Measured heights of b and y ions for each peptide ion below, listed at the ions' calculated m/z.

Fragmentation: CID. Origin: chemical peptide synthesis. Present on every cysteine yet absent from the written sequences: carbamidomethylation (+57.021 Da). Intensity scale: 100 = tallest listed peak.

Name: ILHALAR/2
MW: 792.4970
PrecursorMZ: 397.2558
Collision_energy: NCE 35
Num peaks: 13
175.119 3 y1
227.175 6 b2
246.156 2 y2
284.172 100 y5++
340.714 13 y6++
359.240 7 y3
364.234 16 b3
430.277 20 y4
435.271 3 b4
548.355 2 b5
567.336 26 y5
619.393 2 b6
680.420 1 y6

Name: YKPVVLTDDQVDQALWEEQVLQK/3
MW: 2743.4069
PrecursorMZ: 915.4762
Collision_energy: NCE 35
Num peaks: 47
275.171 7 y2
292.166 7 b2
388.255 12 y3
389.218 4 b3
458.761 2 b8++
487.324 15 y4
488.287 9 b4
530.277 7 y8++
587.355 9 b5
615.382 19 y5
622.338 3 y10++
629.838 1 b11++
686.367 10 y11++
687.351 8 b12++
700.439 11 b6
744.425 36 y6
751.380 5 b13++
786.899 23 b14++
793.415 4 y13++
801.487 15 b7
843.441 46 b15++
857.444 7 y14++
873.468 61 y7
936.481 15 b16++
972.471 4 y16++
1001.002 21 b17++
1022.995 4 y17++
1031.541 5 b9
1059.547 100 y8
1065.523 23 b18++
1079.537 8 y18++
1129.552 37 b19++
1159.599 4 b10
1172.631 36 y9
1179.087 45 b20++
1227.132 18 y21++
1235.629 58 b21++
1243.668 11 y10
1258.668 7 b11
1291.179 19 y22++
1299.658 78 b22++
1371.727 5 y11
1373.695 8 b12
1486.754 5 y12
1501.753 2 b13
1572.790 5 b14
1685.875 8 b15

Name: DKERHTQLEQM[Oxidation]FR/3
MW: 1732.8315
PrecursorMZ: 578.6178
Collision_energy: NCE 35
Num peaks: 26
244.129 7 b2
322.187 15 y2
333.670 11 b5++
373.172 19 b3
384.193 15 b6++
420.208 7 y6++
448.223 59 b7++
469.223 19 y3
484.237 7 y7++
504.765 52 b8++
529.273 30 b4
534.761 81 y8++
569.286 74 b9++
597.281 48 y4
603.290 4 y9++
633.315 19 b10++
666.332 41 b5
681.341 67 y10++
706.833 7 b11++
726.324 63 y5
745.862 100 y11++
767.379 11 b6
780.367 15 b12++
839.408 74 y6
895.438 7 b7
967.467 11 y7